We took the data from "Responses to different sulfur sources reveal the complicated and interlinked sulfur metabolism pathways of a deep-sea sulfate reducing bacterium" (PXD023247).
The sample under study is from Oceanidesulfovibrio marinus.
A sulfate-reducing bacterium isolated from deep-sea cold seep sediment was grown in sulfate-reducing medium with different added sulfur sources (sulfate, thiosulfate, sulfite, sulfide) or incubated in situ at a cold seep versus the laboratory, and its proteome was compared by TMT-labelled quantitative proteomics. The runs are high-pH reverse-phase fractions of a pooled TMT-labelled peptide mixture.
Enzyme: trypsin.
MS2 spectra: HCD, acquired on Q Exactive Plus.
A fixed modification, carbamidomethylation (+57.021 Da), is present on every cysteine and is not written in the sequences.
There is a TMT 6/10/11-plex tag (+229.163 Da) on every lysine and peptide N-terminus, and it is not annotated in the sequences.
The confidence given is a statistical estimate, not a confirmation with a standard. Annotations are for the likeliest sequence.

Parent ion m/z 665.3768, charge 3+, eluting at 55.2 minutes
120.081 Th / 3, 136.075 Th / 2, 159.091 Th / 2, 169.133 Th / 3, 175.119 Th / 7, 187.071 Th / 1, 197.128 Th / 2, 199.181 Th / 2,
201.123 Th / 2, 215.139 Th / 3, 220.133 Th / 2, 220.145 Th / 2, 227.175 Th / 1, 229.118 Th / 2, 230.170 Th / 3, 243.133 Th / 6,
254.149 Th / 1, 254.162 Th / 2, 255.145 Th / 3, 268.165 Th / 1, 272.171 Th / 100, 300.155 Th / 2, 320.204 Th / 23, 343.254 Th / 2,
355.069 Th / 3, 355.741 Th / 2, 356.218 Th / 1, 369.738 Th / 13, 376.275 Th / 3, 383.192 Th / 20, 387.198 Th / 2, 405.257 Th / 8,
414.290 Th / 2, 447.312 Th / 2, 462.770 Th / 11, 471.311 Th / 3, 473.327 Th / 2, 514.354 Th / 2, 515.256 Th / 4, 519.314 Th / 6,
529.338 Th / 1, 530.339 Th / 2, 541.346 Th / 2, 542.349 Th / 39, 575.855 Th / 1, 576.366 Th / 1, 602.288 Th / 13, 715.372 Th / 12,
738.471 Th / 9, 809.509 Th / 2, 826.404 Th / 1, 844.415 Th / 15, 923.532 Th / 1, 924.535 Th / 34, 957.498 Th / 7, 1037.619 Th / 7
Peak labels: int. PV-CO at 169.133, y1 at 175.119, int. AD at 187.071, int. PV at 197.128, int. LL-CO at 199.181, int. LS at 201.123, int. LE-CO at 215.139, int. LL at 227.175, int. DL at 229.118, whole tag at 230.170, int. LE at 243.133, y2-H2O at 254.162, y2-NH3 at 255.145, int. APV at 268.165, y2 at 272.171, int. ADL at 300.155, b1 at 343.254, int. LLE at 356.218, int. PVAD at 383.192, y3 at 387.198, b2 at 414.290, b3 at 471.311, a4 at 514.354, y4 at 515.256, b4 at 542.349, y5 at 602.288, y6 at 715.372, b6 at 738.471, b7 at 809.509, y7-H2O at 826.404, y7 at 844.415, b8 at 924.535, y8 at 957.498, b9 at 1037.619
Ranking:
1. IAGAPVADLLELSQDPR, probability 99%
Modified residues: only the fixed ones; Theoretical neutral mass: 1993.1047 Da; Precursor error: +1.9 ppm; Precursor neutral mass: 1993.109 Da; Order not shown by the fragments: P5-V6